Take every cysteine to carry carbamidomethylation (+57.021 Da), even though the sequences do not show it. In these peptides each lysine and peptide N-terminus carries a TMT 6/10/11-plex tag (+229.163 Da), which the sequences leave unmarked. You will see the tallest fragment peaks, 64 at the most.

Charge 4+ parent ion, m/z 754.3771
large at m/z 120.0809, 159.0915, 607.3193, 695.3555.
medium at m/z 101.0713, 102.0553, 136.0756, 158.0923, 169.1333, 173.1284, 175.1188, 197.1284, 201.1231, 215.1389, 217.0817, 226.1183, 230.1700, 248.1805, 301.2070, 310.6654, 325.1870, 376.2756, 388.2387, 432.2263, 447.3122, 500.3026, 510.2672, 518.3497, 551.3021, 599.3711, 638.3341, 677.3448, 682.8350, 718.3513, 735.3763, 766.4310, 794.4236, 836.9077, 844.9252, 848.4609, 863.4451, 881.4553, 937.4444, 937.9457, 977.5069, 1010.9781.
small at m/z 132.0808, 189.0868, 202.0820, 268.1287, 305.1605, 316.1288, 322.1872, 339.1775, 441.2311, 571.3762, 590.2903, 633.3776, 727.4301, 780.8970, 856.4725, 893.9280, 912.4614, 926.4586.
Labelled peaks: y5 at 607.3193 | b5 at 695.3555 | Imm-F at 120.0809 | Imm-W at 159.0915 | b7-H2O at 863.4451 | Imm-Y at 136.0756 | y1 at 175.1188 | b7 at 881.4553 | b4 at 638.3341 | Imm-Q at 101.0713 | b6 at 794.4236 | intact tag at 230.1700 | int PV-CO at 169.1333 | y7 at 848.4609 | y6 at 735.3763 | y15(2+) M+1 at 937.9457 | int PV at 197.1284 | int PVQ at 325.1870 | b3 at 551.3021 | b2 at 388.2387 | y13(2+) at 836.9077 | int SL-CO at 173.1284 | y15(2+) at 937.4444 | y16(2+) at 1010.9781 | b1 at 301.2070 | y4 at 510.2672 | int QP at 226.1183 | a6 at 766.4310 | int SL at 201.1231 | b5-H2O at 677.3448 | y6-NH3 at 718.3513 | y1-NH3 at 158.0923 | y2 at 322.1872 | y5-NH3 at 590.2903 | int ST at 189.0868 | y14(2+) at 893.9280 | y2-NH3 at 305.1605 | int SN at 202.0820
ID: ASYSGVSLFSNPVQYWEIQPSTFR, carrying a sodium ion in place of a proton (+21.982 Da) at an undetermined site, 0.90
Taxon: Homo sapiens

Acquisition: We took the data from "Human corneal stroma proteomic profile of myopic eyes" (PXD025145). The sample was sourced from Homo sapiens. Cross-sectional case-control study comparing the corneal stroma proteome of eyes with low versus high myopia, using lenticules removed during small incision lenticule extraction surgery. Nine eyes per group were pooled into three mixtures per group, labelled with TMT and analysed together in one multiplex split into fractions; key proteins were validated by PRM. Conditions of this sample: run type: fraction series; material: corneal stroma tissue (surgical lenticule); clinical group: myopia; tmt channels: low myopia (3 pools) and high myopia (3 pools); fraction: fraction 14. The protease here was trypsin. Instrument and fragmentation method: Q Exactive, HCD.